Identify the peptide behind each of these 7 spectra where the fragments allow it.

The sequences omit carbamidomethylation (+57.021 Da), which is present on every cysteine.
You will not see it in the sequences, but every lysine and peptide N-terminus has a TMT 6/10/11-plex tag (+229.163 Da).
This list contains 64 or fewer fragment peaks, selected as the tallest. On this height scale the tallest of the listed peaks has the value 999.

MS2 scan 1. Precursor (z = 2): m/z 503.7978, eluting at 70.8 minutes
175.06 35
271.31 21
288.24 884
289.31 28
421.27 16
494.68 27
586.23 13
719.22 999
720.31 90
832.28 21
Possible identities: no peptide assigned

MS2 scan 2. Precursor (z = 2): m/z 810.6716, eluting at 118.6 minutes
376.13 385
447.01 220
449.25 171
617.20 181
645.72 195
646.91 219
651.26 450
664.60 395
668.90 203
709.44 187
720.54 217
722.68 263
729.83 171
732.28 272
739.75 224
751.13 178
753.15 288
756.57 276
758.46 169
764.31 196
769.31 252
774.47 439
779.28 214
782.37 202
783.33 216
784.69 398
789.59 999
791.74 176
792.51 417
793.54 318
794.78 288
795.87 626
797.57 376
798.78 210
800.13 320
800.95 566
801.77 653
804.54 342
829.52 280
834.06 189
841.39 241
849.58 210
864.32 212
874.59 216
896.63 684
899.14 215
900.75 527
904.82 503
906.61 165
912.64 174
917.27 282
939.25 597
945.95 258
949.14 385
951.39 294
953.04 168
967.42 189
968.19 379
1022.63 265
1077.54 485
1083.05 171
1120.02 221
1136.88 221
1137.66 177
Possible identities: no peptide assigned

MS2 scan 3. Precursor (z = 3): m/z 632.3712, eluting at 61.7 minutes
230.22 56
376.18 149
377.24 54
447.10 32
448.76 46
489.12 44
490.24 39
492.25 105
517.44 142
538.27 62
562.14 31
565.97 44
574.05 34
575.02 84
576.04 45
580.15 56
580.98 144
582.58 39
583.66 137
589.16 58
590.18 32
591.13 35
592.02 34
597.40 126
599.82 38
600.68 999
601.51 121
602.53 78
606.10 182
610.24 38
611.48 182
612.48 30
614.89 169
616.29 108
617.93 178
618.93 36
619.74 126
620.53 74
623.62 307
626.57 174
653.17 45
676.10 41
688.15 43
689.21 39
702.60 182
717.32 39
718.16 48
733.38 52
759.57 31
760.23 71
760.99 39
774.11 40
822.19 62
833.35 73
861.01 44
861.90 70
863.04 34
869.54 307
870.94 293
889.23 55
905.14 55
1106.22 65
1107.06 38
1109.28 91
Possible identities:
  FDVAAEHYKK - 85%
Calculated monoisotopic mass: 1894.0921 Da
Share of listed intensity explained: 13%
Taxon: Mus musculus
Peak assignments: 376.18 is y1+, 517.44 is y4++, 653.17 is y7++, 702.60 is y8++, 492.25 is b2+, 733.38 is b5+, 626.57 is precursor-H2O+++

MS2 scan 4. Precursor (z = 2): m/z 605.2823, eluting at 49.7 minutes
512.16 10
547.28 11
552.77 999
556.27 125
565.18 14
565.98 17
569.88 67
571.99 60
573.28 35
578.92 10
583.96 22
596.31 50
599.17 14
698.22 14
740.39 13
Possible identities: no reliable match

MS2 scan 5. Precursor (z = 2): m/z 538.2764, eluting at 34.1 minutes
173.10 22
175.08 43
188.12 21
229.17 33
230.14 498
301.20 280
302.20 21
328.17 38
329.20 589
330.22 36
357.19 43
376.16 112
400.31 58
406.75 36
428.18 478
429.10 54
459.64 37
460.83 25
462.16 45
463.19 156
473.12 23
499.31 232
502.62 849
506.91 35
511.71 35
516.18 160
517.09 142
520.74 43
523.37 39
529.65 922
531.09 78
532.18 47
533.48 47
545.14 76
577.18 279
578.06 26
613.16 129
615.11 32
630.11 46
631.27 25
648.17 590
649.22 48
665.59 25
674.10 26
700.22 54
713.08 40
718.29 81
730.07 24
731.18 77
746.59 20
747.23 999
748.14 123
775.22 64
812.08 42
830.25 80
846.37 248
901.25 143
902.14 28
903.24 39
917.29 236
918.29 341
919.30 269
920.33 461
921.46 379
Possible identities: none found

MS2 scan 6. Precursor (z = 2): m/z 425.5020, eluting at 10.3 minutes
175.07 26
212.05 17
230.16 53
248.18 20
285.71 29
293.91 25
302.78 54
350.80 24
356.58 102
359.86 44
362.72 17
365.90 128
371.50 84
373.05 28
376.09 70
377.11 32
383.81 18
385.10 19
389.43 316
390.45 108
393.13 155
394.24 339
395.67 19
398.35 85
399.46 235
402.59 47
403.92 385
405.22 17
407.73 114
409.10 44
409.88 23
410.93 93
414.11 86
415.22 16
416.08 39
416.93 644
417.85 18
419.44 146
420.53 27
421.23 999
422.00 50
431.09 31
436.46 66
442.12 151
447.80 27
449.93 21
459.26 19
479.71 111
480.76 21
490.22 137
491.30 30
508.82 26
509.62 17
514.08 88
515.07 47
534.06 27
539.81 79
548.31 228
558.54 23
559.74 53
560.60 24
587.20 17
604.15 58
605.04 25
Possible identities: unassigned

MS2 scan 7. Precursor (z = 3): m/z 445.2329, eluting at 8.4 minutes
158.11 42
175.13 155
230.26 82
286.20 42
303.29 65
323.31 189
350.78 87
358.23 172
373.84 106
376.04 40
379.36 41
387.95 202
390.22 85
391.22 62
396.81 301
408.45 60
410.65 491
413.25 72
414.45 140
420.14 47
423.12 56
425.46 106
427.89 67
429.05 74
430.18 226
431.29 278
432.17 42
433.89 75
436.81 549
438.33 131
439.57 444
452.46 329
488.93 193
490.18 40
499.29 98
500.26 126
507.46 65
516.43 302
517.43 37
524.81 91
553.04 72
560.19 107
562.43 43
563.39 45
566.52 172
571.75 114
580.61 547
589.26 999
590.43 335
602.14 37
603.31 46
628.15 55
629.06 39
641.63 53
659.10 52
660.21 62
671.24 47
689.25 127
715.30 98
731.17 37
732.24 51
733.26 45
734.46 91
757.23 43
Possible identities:
  QMREEQQR - 95%
Calculated monoisotopic mass: 1332.6771 Da
Share of listed intensity explained: 35%
Taxon: Mus musculus
Peak assignments: 175.13 is y1+, 303.29 is y2+, 431.29 is y3+, 560.19 is y4+, 689.25 is y5+, 488.93 is y7++, 358.23 is b1+, 323.31 is b3++, 387.95 is b4++, 452.46 is b5++, 516.43 is b6++, 580.61 is b7++, 158.11 is y1-NH3+, 439.57 is precursor-H2O+++, 432.17 is y3+ isotope

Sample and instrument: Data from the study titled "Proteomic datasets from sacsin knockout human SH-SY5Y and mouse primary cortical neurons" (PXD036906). The material is from Mus musculus. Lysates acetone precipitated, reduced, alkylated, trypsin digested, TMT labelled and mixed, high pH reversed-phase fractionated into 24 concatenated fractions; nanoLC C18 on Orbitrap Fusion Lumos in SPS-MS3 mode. For digestion, trypsin was used. For these spectra the fragmentation method was CID. Expect fragment mass errors of up to 0.5 m/z.